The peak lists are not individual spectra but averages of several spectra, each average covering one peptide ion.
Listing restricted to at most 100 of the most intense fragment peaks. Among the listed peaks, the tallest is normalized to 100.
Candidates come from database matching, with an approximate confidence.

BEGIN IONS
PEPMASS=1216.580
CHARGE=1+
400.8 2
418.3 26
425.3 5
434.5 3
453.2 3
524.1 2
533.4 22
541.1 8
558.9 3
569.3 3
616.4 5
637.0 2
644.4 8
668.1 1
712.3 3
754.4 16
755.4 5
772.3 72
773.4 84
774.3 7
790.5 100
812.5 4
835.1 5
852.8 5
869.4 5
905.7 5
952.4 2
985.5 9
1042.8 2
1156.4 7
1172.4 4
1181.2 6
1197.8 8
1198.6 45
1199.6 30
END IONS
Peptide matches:
* LVVDQEDADGR [confident, 99%]
Modified residues: none
Molecular formula: C49H81N15O21
Calculated mass: 1215.5731 Da
Share of listed intensity explained: 57%
Backbone bonds with an ion: 4 of 10
Protein match: Oxygen-insensitive NAD(P)H nitroreductase (nfsB, P38489)
Residues: 97-107
Stretches of unproven order: L1-D4, Q5-E6, A8-D9, G10-R11
Annotation: y4 = 418.3; y5 = 533.4; y7 = 790.5; b9 = 985.5; y7-NH3 = 773.4; prec-H2O = 1198.6; y7-NH3+i = 774.3

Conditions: In terms of species, the sample is from Escherichia coli. Precursor fragmentation: CID. MS2 resolution: low (0.5 m/z tolerance).